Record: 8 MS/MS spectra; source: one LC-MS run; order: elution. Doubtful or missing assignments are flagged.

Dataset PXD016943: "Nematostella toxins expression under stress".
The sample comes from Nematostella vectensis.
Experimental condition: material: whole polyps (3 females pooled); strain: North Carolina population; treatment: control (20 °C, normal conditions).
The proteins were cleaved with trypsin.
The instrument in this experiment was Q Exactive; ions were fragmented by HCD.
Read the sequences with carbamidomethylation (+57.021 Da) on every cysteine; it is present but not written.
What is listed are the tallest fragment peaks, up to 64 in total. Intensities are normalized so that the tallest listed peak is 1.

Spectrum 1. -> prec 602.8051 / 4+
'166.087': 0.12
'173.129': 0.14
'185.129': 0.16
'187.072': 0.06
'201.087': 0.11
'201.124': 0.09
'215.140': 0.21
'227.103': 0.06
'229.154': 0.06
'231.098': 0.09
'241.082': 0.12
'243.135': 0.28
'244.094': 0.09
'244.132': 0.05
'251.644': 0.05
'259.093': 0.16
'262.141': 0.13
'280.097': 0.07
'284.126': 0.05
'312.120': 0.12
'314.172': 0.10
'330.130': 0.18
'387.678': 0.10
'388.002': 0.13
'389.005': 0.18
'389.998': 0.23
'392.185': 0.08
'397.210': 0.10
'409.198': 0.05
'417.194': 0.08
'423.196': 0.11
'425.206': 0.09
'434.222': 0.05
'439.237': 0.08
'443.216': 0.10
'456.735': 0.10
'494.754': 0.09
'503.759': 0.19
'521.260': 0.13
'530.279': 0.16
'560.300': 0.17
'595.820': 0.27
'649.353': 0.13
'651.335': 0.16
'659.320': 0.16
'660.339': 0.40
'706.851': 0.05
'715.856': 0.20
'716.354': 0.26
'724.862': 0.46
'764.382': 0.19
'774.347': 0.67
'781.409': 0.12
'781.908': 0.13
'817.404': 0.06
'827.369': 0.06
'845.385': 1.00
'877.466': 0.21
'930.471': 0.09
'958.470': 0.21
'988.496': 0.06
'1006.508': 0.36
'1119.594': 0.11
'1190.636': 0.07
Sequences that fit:
#1 MRELEDALEEAIELDKSTADK selected as M+2 - 99%
Labelled peaks: {"185.129": "internal AL", "187.072": "internal DA", "201.087": "internal EA", "215.140": "internal EL-CO", "231.098": "internal EE-CO", "241.082": "internal EE-H2O", "243.135": "internal EL", "244.132": "y2-H2O+", "259.093": "internal EE", "262.141": "y2+", "312.120": "internal EEA-H2O", "314.172": "internal ALE", "330.130": "internal EEA", "387.678": "b6++", "417.194": "b3+", "423.196": "b7++", "434.222": "y4+", "439.237": "y8++", "443.216": "internal ALEE", "494.754": "y9-H2O++", "503.759": "y9++", "521.260": "y5+", "530.279": "b4+", "560.300": "y10++", "595.820": "y11++", "649.353": "y6+", "651.335": "y12-H2O++", "659.320": "b5+", "660.339": "y12++", "715.856": "y13-H2O++", "716.354": "y13-NH3++", "724.862": "y13++", "764.382": "y7+", "774.347": "b6+", "781.409": "y14++", "781.908": "y14++ isotope", "827.369": "b7-H2O+", "845.385": "b7+", "877.466": "y8+", "930.471": "a8+", "958.470": "b8+", "988.496": "y9-H2O+", "1006.508": "y9+", "1119.594": "y10+", "1190.636": "y11+"}

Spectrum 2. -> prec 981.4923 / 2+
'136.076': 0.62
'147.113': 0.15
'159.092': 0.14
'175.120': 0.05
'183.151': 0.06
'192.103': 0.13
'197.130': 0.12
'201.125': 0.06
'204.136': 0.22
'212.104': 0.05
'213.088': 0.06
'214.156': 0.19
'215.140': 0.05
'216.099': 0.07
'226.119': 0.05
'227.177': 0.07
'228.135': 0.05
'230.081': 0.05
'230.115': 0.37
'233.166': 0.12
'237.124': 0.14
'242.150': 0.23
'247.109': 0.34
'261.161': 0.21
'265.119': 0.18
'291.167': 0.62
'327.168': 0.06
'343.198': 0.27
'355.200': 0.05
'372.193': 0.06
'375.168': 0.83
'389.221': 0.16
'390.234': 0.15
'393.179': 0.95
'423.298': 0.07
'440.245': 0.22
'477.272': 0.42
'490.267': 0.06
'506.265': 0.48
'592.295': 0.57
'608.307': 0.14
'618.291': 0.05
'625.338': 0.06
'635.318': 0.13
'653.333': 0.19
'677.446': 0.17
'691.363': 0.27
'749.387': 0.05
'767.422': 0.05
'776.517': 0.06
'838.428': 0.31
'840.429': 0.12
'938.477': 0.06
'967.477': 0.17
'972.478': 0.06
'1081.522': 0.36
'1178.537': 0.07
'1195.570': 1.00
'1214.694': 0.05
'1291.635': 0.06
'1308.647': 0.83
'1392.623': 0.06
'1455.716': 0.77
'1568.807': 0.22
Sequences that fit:
#1 YTQLFINNEFVDSVSGK selected as M+1 - 99%
Labelled peaks: {"136.076": "immonium Y", "147.113": "y1+", "204.136": "y2+", "212.104": "internal TQ-H2O", "214.156": "internal QL-CO", "228.135": "internal IN", "230.115": "internal TQ", "233.166": "internal LF-CO", "237.124": "a2+", "242.150": "internal QL", "247.109": "b2-H2O+", "261.161": "internal LF", "265.119": "b2+", "291.167": "y3+", "343.198": "internal TQL", "375.168": "b3-H2O+", "389.221": "internal QLF", "390.234": "y4+", "393.179": "b3+", "477.272": "y5+", "490.267": "internal TQLF", "506.265": "b4+", "592.295": "y6+", "625.338": "a5+", "635.318": "b5-H2O+", "653.333": "b5+", "691.363": "y7+", "749.387": "b6-NH3+", "838.428": "y8+", "840.429": "y15-NH3++", "967.477": "y9+", "972.478": "precursor-NH3++", "1081.522": "y10+", "1178.537": "y11-NH3+", "1195.570": "y11+", "1291.635": "y12-NH3+", "1308.647": "y12+", "1455.716": "y13+", "1568.807": "y14+"}

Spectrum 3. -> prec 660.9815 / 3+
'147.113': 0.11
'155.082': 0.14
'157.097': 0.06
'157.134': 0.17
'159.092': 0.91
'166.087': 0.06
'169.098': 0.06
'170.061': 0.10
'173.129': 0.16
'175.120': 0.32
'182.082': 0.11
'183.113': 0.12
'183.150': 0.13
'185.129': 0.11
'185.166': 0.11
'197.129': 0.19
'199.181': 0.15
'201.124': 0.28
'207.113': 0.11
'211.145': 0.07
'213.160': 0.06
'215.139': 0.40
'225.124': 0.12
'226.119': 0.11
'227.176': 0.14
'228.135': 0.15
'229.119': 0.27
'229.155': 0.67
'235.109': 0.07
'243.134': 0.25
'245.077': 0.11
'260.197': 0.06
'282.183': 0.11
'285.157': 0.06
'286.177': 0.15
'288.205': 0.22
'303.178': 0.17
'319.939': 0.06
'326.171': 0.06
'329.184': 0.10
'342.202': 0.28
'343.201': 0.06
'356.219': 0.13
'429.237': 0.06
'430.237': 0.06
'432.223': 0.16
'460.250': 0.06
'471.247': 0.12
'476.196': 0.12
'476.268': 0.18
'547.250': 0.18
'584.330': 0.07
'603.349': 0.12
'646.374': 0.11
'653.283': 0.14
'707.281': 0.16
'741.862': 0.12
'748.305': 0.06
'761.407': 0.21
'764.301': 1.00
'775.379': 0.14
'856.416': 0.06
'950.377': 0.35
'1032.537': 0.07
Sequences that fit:
#1 LDILEIGNYWGCDEGAR - 99%
Labelled peaks: {"159.092": "immonium W", "175.120": "y1+", "201.124": "a2+", "229.119": "b2+", "285.157": "internal IGN", "303.178": "y3+", "342.202": "b3+", "356.219": "internal ILE", "432.223": "y4+", "471.247": "internal DILE", "547.250": "y5+", "584.330": "b5+", "707.281": "y6+", "764.301": "y7+", "950.377": "y8+"}

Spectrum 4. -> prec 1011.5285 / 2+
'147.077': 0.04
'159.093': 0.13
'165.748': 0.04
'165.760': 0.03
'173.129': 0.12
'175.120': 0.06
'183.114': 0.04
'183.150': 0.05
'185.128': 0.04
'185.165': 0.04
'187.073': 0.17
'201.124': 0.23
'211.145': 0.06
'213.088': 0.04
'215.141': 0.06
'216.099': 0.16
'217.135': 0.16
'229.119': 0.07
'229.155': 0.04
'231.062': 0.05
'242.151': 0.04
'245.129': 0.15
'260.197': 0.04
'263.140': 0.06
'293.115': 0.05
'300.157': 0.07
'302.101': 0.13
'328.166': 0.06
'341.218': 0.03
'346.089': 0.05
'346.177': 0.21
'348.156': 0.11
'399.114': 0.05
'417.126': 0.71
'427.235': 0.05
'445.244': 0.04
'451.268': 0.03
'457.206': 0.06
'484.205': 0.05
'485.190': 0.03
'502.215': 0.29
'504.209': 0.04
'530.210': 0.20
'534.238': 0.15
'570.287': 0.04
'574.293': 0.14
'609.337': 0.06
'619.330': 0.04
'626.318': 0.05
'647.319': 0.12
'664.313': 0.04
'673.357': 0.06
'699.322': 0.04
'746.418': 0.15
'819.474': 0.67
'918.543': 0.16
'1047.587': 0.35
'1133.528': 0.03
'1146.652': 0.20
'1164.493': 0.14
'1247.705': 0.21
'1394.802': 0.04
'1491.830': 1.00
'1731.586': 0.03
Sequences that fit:
#1 ADDDIPFTVEVPLGTIYR selected as M+1 - 99%
Labelled peaks: {"173.129": "internal TV-CO", "175.120": "y1+", "183.114": "internal TV-H2O", "183.150": "internal IP-CO", "187.073": "b2+", "201.124": "internal TV", "211.145": "internal IP", "215.141": "internal TI", "217.135": "internal PF-CO", "229.119": "internal DI", "231.062": "internal DD", "245.129": "internal PF", "302.101": "b3+", "328.166": "internal PFT-H2O", "346.089": "internal DDD", "346.177": "internal PFT", "399.114": "b4-H2O+", "417.126": "b4+", "445.244": "internal PFTV", "451.268": "y3+", "502.215": "a5+", "530.210": "b5+", "574.293": "internal PFTVE", "609.337": "y5+", "673.357": "internal PFTVEV", "746.418": "y13++", "819.474": "y7+", "918.543": "y8+", "1047.587": "y9+", "1146.652": "y10+", "1247.705": "y11+", "1491.830": "y13+"}

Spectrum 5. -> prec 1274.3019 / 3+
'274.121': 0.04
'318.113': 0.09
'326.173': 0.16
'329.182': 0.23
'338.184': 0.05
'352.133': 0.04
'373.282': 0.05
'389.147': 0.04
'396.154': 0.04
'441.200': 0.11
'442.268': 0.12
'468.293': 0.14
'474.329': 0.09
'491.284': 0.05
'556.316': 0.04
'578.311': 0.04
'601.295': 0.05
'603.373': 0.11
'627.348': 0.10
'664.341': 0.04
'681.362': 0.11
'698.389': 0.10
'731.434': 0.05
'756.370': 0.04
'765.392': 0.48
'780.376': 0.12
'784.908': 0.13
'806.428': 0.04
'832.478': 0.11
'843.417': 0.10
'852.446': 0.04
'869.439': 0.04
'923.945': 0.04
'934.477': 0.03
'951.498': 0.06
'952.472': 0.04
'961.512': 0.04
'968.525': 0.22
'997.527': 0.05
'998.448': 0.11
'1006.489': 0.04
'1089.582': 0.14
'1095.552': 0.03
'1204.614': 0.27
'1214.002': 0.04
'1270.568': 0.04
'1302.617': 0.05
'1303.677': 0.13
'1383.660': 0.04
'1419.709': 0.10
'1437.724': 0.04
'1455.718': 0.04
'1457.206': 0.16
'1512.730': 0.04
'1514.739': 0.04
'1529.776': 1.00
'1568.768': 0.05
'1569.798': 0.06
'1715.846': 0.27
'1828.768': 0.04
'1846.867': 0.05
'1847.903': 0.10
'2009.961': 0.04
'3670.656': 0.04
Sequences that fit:
#1 SQLLNAAGNVGSSGAQLLEYMGEPEVDQETQETLLK selected as M+1 - 99%
Labelled peaks: {"318.113": "internal MGE", "326.173": "internal PEV", "329.182": "b3+", "352.133": "internal YMG", "373.282": "y3+", "441.200": "internal PEVD", "442.268": "b4+", "474.329": "y4+", "556.316": "b5+", "603.373": "y5+", "627.348": "b6+", "681.362": "b7-NH3+", "698.389": "b7+", "731.434": "y6+", "765.392": "y13++", "832.478": "y7+", "869.439": "b9+", "923.945": "y16++", "951.498": "b10-NH3+", "961.512": "y8+", "968.525": "b10+", "1089.582": "y9+", "1095.552": "b12-NH3+", "1204.614": "y10+", "1302.617": "y23-NH3++", "1303.677": "y11+", "1437.724": "b16-H2O+", "1455.718": "b16+", "1512.730": "y13-NH3+", "1529.776": "y13+", "1715.846": "y15+", "1846.867": "y16+", "2009.961": "y17+"}

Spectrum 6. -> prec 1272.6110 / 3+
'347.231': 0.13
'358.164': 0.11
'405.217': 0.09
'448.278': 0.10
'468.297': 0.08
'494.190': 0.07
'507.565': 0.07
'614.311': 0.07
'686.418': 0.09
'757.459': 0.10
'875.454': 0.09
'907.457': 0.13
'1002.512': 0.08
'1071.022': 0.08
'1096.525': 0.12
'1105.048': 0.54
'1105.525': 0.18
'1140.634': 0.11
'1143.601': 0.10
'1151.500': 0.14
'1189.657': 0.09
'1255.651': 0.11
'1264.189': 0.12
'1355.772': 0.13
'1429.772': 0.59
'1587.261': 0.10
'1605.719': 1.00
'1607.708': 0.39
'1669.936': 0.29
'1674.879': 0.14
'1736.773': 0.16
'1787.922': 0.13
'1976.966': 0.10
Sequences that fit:
#1 LDENGLFNIDKVESVFEKMPEDIEDENESTLSK selected as M+2 - 45%
#2 LDEN[Deamidated]GLFNIDKVESVFEKMPEDIEDENESTLSK selected as M+1 - 10%
Labelled peaks, assuming the first: {"347.231": "y3+", "358.164": "b3+", "405.217": "internal FEK", "448.278": "y4+", "1096.525": "b19-NH3++", "1105.048": "b19++", "1151.500": "y10+", "1605.719": "y14+", "1736.773": "y15+"}

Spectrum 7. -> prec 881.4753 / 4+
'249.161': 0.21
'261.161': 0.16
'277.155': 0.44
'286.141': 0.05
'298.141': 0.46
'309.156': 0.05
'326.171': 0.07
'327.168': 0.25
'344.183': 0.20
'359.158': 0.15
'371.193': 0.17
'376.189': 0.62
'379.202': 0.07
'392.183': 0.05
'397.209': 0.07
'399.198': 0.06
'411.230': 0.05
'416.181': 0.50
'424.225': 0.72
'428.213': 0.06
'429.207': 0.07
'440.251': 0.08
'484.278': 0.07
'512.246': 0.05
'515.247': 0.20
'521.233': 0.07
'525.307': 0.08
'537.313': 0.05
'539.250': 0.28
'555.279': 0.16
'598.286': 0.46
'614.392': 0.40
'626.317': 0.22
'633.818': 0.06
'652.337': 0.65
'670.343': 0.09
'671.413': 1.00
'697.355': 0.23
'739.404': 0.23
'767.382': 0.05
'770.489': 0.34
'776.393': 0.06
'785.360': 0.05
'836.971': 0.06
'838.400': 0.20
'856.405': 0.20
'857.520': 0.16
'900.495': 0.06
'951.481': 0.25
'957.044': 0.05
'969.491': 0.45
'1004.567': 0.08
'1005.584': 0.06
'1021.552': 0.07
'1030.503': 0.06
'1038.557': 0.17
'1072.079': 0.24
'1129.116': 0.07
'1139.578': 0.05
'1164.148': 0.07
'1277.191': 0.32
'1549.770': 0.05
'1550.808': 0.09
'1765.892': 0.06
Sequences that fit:
#1 ETPTQIDAIPEAITELQRPVEADFSVGPSGLIK selected as M+1 - 90%
Labelled peaks: {"298.141": "internal PEA", "309.156": "internal PTQ-H2O", "326.171": "internal PVE", "327.168": "internal PTQ", "344.183": "internal ITE", "371.193": "internal ELQ", "397.209": "internal DAIP", "411.230": "internal AIPE", "429.207": "b4+", "440.251": "internal PTQI", "539.250": "b5-H2O+", "555.279": "internal PTQID", "614.392": "y6+", "626.317": "internal PTQIDA", "652.337": "b6-H2O+", "670.343": "b6+", "671.413": "y7+", "770.489": "y8+", "785.360": "b7+", "838.400": "b8-H2O+", "856.405": "b8+", "857.520": "y9+", "900.495": "y17++", "951.481": "b9-H2O+", "957.044": "y18++", "969.491": "b9+", "1004.567": "y10+", "1021.552": "y19++", "1072.079": "y20++", "1164.148": "y22++", "1277.191": "y24++"}

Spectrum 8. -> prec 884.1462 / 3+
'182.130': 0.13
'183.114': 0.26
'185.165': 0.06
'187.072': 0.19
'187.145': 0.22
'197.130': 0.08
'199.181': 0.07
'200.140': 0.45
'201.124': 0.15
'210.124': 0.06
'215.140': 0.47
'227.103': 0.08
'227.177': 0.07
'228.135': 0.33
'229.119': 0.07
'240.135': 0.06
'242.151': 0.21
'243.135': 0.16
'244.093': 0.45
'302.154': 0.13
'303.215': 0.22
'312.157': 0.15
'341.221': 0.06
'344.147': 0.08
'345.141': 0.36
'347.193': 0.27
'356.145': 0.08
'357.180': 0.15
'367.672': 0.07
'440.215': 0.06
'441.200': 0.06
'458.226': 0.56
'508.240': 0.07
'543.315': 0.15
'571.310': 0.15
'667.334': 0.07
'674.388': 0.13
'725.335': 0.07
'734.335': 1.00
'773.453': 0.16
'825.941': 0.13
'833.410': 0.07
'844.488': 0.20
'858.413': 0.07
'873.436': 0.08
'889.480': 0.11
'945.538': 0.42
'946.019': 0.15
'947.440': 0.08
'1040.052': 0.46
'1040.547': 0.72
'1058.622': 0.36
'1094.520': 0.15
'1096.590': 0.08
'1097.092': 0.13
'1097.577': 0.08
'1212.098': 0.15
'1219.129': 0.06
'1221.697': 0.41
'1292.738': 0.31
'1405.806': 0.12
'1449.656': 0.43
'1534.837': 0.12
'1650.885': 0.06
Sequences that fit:
#1 LTDQIGMLQDELAYLTAVELEKR selected as M+1 - 90%
Labelled peaks: {"187.145": "a2+", "197.130": "b2-H2O+", "215.140": "b2+", "302.154": "internal IGM", "303.215": "y2+", "312.157": "b3-H2O+", "345.141": "internal TDQ", "357.180": "internal DQI", "440.215": "b4-H2O+", "441.200": "b4-NH3+", "458.226": "b4+", "543.315": "a5+", "571.310": "b5+", "674.388": "y5+", "773.453": "y6+", "844.488": "y7+", "889.480": "y15++", "945.538": "y8+", "946.019": "y16++", "1040.052": "y18++", "1040.547": "y18++ isotope", "1058.622": "y9+", "1096.590": "y19++", "1097.092": "y19++ isotope", "1221.697": "y10+", "1292.738": "y11+", "1405.806": "y12+", "1534.837": "y13+"}